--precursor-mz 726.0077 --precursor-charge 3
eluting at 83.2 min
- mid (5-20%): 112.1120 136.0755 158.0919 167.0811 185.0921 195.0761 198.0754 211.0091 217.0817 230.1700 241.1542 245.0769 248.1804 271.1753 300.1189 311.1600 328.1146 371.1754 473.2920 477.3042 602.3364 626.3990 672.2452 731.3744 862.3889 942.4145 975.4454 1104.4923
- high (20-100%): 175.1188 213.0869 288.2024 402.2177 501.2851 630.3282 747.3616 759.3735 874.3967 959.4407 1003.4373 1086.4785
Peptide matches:
1. (tmt)-GDVEEDETIPDSEQDIR - confident
Mods: a TMT 6/10/11-plex tag on the N-terminus
Calculated monoisotopic mass: 2175.0018 Da
Share of listed intensity explained: 85%
Cleavages seen: 12 of 16
Organism: Homo sapiens
Measured neutral mass: 2175.001 Da
Annotation: 158.0919 y1-NH3; 175.1188 y1; 185.0921 internal PD-CO; 213.0869 internal PD; 217.0817 internal SE; 230.1700 cleaved tag; 245.0769 internal ED; 271.1753 y2-NH3; 288.2024 y2; 300.1189 internal PDS; 402.2177 b2; 473.2920 a3; 501.2851 b3; 602.3364 a4; 630.3282 b4; 672.2452 internal PDSEQD; 731.3744 a5; 747.3616 y6; 759.3735 b5; 862.3889 y7; 874.3967 b6; 942.4145 y8-NH3; 959.4407 y8; 975.4454 a7; 1003.4373 b7; 1086.4785 b8-H2O; 1104.4923 b8

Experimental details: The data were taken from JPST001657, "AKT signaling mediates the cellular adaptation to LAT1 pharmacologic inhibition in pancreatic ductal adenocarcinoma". The specimen is from Homo sapiens. Sample conditions: strain: MIA PaCa-2; material: cells. Peptides were produced with trypsin as the protease. MS/MS acquired on Q Exactive.